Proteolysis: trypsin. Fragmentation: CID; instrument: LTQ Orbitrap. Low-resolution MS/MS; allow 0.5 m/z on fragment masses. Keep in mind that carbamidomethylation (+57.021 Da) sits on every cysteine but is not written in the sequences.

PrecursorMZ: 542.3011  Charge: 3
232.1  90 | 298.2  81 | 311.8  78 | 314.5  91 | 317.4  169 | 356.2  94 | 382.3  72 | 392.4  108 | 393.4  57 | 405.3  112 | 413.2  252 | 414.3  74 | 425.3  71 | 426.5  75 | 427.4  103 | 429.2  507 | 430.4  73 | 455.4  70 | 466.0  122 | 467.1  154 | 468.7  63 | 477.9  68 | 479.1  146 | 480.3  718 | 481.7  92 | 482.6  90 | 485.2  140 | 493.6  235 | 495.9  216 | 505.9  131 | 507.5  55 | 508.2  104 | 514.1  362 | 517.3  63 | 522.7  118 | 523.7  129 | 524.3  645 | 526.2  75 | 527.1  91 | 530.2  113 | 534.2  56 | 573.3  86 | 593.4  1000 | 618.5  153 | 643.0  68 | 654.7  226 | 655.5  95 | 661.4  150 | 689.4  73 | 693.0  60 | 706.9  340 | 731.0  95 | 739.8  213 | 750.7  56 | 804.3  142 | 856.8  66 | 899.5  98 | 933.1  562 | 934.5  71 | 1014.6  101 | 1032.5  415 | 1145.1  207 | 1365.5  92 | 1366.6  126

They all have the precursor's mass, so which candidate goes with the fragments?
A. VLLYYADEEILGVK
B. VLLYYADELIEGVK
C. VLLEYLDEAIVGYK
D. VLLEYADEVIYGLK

VLLEYADEVIYGLK, labeled D.

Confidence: 99%
Annotation: a3 at 298.2, y3 at 317.4, b4 at 455.4, b8^2 at 467.1, y8^2 at 468.7, y4 at 480.3, b10^2 at 573.3, y5 at 593.4, b5 at 618.5, b11^2 at 654.7, a6 at 661.4, b6 at 689.4, y12^2 at 706.9, b13-18^2 at 731.0, b13^2 at 739.8, b7 at 804.3, b9-18 at 1014.6, b9 at 1032.5